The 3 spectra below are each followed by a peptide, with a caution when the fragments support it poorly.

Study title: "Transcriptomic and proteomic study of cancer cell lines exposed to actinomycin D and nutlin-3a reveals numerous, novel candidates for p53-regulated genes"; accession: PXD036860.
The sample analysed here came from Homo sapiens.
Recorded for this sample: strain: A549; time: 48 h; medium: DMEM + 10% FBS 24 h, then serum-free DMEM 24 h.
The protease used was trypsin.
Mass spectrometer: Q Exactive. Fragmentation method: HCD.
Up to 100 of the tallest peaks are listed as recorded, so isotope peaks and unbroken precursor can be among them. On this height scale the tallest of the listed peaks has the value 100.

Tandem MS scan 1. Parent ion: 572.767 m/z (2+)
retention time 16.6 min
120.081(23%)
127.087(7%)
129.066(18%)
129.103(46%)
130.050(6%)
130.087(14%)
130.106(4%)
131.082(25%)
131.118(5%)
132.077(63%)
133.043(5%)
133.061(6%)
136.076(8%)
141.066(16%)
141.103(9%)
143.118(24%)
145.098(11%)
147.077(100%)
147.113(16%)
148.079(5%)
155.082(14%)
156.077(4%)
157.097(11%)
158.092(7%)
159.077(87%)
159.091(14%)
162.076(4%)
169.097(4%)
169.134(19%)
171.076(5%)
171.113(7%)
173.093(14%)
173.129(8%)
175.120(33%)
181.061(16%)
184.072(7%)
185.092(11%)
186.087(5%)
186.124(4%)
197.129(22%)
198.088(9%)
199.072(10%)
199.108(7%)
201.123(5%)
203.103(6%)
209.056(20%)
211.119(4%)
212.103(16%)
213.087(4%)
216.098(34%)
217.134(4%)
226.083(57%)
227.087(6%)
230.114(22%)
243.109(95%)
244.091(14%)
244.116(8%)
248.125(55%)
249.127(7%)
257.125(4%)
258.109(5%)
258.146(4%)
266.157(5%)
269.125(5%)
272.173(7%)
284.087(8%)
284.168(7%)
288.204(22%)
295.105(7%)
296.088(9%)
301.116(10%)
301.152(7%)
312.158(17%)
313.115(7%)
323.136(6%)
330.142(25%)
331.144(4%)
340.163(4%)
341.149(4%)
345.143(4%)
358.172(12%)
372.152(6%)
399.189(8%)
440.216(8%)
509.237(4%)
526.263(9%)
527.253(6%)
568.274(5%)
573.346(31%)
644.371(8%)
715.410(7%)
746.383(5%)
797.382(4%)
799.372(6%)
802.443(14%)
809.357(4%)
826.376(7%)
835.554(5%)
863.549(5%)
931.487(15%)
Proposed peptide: NQSPVDQGATGA
Probability correct: 0.99
PTMs: none
Organism: Homo sapiens
Termini: one end was not made by the enzyme
Fragment annotation: 147.077 (y2); 243.109 (b2); 226.083 (b2-NH3); 248.125 (y3); 330.142 (b3); 230.114 (y3-H2O); 129.066 (y2-H2O); 312.158 (int(PVD)); 358.172 (y5-H2O); 301.116 (int(DQG)); 526.263 (b5); 440.216 (int(PVDQ)); 399.189 (int(SPVD)); 313.115 (b3-NH3); 826.376 (b8); 249.127 (y3 isotope); 301.152 (y4-H2O); 227.087 (b2-NH3 isotope); 372.152 (int(DQGA)); 568.274 (int(PVDQGA)); 148.079 (y2 isotope); 257.125 (int(QGA)); 331.144 (b3 isotope); 797.382 (y9-H2O); 509.237 (b5-NH3)

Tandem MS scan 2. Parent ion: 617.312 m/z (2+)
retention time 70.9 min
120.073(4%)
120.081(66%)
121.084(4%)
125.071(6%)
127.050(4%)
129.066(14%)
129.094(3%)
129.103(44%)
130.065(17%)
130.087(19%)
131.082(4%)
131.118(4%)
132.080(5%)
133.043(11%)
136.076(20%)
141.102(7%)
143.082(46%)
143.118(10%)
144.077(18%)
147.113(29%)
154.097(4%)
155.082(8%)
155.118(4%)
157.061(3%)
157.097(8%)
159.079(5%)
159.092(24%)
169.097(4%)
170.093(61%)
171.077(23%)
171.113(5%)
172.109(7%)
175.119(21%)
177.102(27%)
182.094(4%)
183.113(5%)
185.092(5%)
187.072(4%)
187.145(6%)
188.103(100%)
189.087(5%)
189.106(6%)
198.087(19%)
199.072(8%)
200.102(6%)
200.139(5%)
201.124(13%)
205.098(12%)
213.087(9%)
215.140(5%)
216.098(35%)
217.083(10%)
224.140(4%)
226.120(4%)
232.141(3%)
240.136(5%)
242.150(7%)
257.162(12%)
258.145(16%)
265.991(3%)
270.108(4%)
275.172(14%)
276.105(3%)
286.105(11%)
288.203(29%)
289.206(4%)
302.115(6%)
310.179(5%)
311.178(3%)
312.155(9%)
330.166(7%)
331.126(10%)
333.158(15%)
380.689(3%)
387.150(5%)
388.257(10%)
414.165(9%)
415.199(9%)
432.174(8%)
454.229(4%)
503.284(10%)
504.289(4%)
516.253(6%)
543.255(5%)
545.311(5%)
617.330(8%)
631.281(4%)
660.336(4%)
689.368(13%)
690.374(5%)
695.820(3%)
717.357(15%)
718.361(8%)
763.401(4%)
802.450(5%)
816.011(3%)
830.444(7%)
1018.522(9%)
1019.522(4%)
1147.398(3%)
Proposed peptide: [+57.0215]-SADTLWDIQK
Probability correct: 0.70
Fragment annotation: 188.103 (a2); 129.103 (y1-H2O); 216.098 (b2); 147.113 (y1); 159.092 (Imm-W); 198.087 (b2-H2O); 130.087 (y1-NH3); 258.145 (y2-NH3); 275.172 (y2); 689.368 (y5); 257.162 (y2-H2O); 331.126 (b3); 388.257 (y3); 503.284 (y4); 415.199 (int(LWD)); 312.155 (int(DTL-H2O)); 414.165 (b4-H2O); 1018.522 (y8); 432.174 (b4); 330.166 (int(DTL)); 189.106 (a2 isotope); 690.374 (y5 isotope); 543.255 (int(WDIQ)); 802.450 (y6); 1019.522 (y8 isotope); 504.289 (y4 isotope)

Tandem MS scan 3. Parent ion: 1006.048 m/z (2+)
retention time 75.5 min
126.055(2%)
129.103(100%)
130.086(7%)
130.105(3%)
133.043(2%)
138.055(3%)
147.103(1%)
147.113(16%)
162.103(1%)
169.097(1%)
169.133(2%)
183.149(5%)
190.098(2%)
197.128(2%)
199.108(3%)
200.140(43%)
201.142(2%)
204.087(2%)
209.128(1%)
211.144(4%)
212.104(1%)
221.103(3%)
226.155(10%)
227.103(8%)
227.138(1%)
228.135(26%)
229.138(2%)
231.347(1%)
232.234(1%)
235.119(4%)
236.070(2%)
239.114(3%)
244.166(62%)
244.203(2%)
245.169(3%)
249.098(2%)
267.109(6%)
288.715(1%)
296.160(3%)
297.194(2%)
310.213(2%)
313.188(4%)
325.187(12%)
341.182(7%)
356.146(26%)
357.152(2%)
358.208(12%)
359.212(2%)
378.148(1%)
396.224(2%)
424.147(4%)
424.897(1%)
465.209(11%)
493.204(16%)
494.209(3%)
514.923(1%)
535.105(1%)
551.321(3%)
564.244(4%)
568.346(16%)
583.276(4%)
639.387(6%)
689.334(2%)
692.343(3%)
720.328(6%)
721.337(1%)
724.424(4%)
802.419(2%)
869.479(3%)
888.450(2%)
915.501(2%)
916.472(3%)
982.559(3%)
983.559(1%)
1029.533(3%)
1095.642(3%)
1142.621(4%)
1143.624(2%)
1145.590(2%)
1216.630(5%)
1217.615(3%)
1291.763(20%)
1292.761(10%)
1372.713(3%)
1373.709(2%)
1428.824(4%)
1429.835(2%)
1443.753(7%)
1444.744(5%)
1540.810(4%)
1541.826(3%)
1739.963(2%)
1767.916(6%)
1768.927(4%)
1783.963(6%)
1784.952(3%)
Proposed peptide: [+57.0215]-VAPEEHPVLLTEAPLNPK
Probability correct: 0.75
Fragment annotation: 129.103 (a1); 244.166 (y2); 200.140 (a2); 356.146 (int(PEE)); 228.135 (b2); 1291.763 (y12); 568.346 (y5); 147.113 (y1); 493.204 (int(PEEH)); 325.187 (b3); 358.208 (y3); 1292.761 (y12 isotope); 226.155 (y2-H2O); 227.103 (int(PE)); 341.182 (y3-NH3); 1443.753 (b13); 130.086 (y1-NH3); 1783.963 (y16); 267.109 (int(EH)); 720.328 (b6); 639.387 (y6); 1767.916 (b16); 183.149 (int(PL-CO)); 1444.744 (b13 isotope); 1540.810 (b14); 211.144 (int(PL)); 1142.621 (b10); 583.276 (b5); 1768.927 (b16 isotope); 235.119 (int(HP)); 1428.824 (y13); 1372.713 (b12); 199.108 (int(PE-CO)); 1784.952 (y16 isotope); 1095.642 (y10); 130.105 (a1 isotope); 245.169 (y2 isotope); 982.559 (y9); 239.114 (int(EH-CO)); 869.479 (y8); 1029.533 (b9); 1541.826 (b14 isotope); 494.209 (int(PEEH) isotope); 551.321 (y5-NH3); 357.152 (int(PEE) isotope); 1143.624 (b10 isotope); 249.098 (int(EH-H2O)); 201.142 (a2 isotope); 1373.709 (b12 isotope); 310.213 (int(PVL)); 396.224 (int(APLN)); 359.212 (y3 isotope); 1429.835 (y13 isotope); 169.133 (int(PV-CO)); 197.128 (int(PV)); 297.194 (a3); 229.138 (b2 isotope); 721.337 (b6 isotope); 227.138 (y2-NH3); 169.097 (int(AP)); 212.104 (int(NP)); 983.559 (y9 isotope)